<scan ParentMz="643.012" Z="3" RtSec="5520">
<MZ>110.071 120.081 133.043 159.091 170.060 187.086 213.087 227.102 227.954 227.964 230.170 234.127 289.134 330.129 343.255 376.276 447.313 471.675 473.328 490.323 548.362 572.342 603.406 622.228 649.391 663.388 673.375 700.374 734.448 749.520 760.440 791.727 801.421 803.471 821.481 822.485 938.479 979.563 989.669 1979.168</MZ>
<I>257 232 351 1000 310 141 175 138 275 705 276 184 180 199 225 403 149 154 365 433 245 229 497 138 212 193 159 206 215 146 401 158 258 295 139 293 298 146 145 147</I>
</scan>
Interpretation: [+229.1629]-LFLMSWC[+57.0215]PDTAK[+229.1629]
Confidence: confident
Modified residues: a TMT 6/10/11-plex tag on the N-terminus, carbamidomethylation on C7 and a TMT 6/10/11-plex tag on K12; Molecular formula: C83[13C]8H141N17[15N]2O22S2; Monoisotopic mass: 1926.0149 Da; Source protein: Cofilin/actin-depolymerizing factor homolog (tsr, P45594); Position in protein: 89-100; Protein's organism: Drosophila melanogaster; Order not fixed by the main ion series: W6-C7
Annotation:
  376.276 y1 +K[+229.1629]
  447.313 y2 +A
  548.362 y3 +T
  663.388 y4 +D
  760.440 y5 +P
  343.255 b1 +[+229.1629]-L
  490.323 b2 +F
  603.406 b3 +L
  734.448 b4 +M
  821.481 b5 +S
  803.471 b5-H2O
  213.087 PD internal
  120.081 Imm-F
  133.043 Imm-C(cam)
  159.091 Imm-W
  230.170 intact tag

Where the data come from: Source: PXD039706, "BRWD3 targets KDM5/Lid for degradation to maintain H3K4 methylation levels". Sample organism: Drosophila melanogaster. The sample: material: embryos; time: 18-24 h after egg laying; extract: anti-HA immunoprecipitation; mixed conditions: BRWD3-HA IP and Oregon-R control IP, 3 replicates each. enzyme=trypsin. Fragmentation: HCD; instrument: Orbitrap Fusion.